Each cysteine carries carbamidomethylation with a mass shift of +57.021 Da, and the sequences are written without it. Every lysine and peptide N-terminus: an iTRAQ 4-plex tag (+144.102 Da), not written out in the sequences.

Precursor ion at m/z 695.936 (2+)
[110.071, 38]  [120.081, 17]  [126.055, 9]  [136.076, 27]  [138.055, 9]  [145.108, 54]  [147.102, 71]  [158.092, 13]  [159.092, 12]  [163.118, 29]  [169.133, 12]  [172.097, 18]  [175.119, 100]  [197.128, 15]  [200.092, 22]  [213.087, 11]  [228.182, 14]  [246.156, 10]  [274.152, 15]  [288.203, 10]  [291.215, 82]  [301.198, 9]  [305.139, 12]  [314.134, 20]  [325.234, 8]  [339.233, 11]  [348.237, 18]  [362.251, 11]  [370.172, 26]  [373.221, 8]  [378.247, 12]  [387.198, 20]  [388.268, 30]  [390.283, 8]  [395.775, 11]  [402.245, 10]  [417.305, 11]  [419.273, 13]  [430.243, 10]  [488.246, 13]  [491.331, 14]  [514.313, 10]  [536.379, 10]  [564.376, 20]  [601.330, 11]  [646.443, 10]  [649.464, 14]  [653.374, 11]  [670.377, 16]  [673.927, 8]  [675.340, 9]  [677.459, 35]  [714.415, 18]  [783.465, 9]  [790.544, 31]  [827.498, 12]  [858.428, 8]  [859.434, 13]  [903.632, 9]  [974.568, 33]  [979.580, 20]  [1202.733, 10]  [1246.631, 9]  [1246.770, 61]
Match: KFILLTPDR [99%]
PTMs: only the fixed ones | Chemical formula: C60[13C]6H111N15[15N]2O15 | Calculated mass: 1389.8588 Da | Bond coverage: 7 of 8
Matched peaks:
* 120.081 = imm F
* 145.108 = whole tag
* 158.092 = y1-NH3
* 175.119 = y1
* 314.134 = TPD internal
* 370.172 = y3-NH3
* 387.198 = y3
* 395.775 = b4++
* 417.305 = b1
* 488.246 = y4
* 536.379 = a2
* 564.376 = b2
* 601.330 = y5
* 649.464 = a3
* 677.459 = b3
* 714.415 = y6
* 790.544 = b4
* 827.498 = y7
* 903.632 = b5
* 974.568 = y8

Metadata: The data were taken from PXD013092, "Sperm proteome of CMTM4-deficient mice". The sample was taken from Mus musculus. Recorded for this sample: material: sperm; itraq mix: Cmtm4 knockout and wild type. Proteins were cut into peptides with trypsin. Run on Q Exactive.